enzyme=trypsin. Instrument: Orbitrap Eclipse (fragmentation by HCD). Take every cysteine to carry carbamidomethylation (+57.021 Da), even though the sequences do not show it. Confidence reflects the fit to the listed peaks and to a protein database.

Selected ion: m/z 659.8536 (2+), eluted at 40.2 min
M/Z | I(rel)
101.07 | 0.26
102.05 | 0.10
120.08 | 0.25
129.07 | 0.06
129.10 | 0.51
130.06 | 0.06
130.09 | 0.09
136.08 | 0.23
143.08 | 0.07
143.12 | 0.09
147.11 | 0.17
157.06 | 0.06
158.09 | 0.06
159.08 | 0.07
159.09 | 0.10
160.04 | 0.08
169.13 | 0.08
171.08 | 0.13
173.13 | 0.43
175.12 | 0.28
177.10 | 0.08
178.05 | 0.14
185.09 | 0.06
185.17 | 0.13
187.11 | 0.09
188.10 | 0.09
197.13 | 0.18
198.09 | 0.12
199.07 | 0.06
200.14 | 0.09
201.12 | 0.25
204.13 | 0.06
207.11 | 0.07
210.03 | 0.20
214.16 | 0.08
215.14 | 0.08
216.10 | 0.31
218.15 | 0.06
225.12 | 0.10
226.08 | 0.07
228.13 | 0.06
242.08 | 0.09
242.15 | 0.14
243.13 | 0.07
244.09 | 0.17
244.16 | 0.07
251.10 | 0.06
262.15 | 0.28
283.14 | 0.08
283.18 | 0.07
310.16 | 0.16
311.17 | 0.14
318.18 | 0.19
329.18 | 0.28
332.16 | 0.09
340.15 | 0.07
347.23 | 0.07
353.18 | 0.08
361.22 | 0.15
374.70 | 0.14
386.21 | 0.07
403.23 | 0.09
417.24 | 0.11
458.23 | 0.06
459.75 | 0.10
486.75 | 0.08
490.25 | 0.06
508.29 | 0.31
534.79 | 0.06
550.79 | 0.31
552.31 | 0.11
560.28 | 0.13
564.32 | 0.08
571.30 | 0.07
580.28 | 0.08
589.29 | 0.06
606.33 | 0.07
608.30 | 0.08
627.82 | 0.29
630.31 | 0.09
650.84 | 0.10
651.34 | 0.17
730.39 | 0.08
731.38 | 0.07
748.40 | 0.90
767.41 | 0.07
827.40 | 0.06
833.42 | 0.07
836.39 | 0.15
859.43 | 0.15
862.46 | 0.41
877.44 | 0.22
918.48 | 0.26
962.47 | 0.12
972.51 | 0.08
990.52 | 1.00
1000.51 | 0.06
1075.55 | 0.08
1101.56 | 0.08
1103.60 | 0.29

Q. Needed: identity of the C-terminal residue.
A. Residue: lysine (K).

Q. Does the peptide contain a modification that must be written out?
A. None.

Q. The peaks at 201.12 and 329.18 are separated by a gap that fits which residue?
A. Difference 128.06, in line with glutamine (Q) (residue mass 128.06).

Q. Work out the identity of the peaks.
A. y1 +K 147.11, y3 +GN 318.18, y4 +V 417.24, y5 +F 564.32, y6 +S 651.34, y7 +P 748.40, y7++ 374.70, y8 +E 877.44, y9 +L 990.52, b2 +SL 201.12, b3 +Q 329.18, b5 +LE 571.30, y1-H2O 129.10, y1-NH3 130.09, y7-H2O 730.39, y7-NH3 731.38, y8-H2O 859.43, y9-H2O 972.51, y9-H2O++ 486.75, y10-NH3 1101.56, y10-H2O++ 550.79, b3-H2O 311.17, a2 173.13, precursor-H2O++ 650.84, internal-PSF 332.16, Q immonium 101.07, E immonium 102.05, F immonium 120.08

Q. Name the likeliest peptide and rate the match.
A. SLQLEPSFVGNK 99%

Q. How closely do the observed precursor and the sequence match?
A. -0.2 ppm, based on a calculated m/z of 659.8537.

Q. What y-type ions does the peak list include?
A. y1, y3, y4, y5, y6, y7, y8 and y9.

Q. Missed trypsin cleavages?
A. None present.